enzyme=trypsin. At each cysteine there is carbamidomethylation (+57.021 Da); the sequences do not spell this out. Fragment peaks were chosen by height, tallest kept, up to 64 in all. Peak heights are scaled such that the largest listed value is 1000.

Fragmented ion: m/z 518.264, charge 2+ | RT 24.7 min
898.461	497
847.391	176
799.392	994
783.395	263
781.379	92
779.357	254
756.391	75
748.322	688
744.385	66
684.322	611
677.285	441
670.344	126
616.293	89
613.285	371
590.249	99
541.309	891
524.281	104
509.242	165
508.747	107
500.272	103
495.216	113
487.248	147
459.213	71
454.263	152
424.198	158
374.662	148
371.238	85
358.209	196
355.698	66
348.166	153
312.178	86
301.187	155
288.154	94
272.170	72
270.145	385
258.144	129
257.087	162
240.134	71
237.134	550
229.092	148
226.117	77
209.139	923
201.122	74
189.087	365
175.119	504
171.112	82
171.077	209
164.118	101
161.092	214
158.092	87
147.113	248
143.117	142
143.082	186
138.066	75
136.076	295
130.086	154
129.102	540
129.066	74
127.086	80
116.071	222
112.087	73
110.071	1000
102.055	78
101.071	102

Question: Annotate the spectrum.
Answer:
y1+ +R	175.119
y5+	541.309
y6+ +E	670.344
y7+ +E	799.392
y8+ +V	898.461
b2+ +HV	237.134
b4+ +EE	495.216
y1-NH3+	158.092
y5-NH3+	524.281
y7-H2O+	781.379
b3-H2O+	348.166
a2+	209.139
int. PTA	270.145
imm. E	102.055
imm. H	110.071
imm. R-NH3	112.087

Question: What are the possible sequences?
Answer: HVEEPPTAR
Reliability: confident
Other contenders: -

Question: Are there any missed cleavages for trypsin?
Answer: None were missed.

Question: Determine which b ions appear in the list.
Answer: b2 and b4.